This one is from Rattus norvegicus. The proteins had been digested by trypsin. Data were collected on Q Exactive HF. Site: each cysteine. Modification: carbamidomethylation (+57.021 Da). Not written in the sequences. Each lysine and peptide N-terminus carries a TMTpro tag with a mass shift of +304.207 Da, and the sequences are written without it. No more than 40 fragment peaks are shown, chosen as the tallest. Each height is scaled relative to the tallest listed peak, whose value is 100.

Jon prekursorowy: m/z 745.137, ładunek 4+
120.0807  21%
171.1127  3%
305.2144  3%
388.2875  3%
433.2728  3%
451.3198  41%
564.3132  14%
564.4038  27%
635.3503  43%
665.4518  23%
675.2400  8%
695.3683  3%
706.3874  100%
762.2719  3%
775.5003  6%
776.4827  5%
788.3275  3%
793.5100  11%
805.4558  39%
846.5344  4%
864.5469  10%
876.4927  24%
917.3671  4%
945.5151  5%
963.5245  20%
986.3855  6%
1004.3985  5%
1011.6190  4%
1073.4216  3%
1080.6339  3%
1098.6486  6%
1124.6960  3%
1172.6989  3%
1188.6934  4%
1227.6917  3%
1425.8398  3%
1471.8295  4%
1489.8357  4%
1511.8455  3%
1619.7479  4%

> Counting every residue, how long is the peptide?
Residues: 23.

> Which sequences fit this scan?
AGMAAVASPTSNCDLESFAQTLK (99%)

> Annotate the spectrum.
  706.39 b5
  635.35 b4
  451.32 y1
  805.46 b6
  564.40 y2
  876.49 b7
  665.45 y3
  120.08 immonium F
  963.52 b8
  564.31 b3
  793.51 y4
  864.55 y5
  675.24 int PTSNCD
  1098.65 y7
  775.50 y4-H2O
  776.48 y4-NH3
  945.52 b8-H2O
  1619.75 b14-H2O
  846.53 y5-H2O
  1011.62 y6
  305.21 intact tag
  171.11 int AV
  1227.69 y8
  433.27 b2
  1080.63 y7-H2O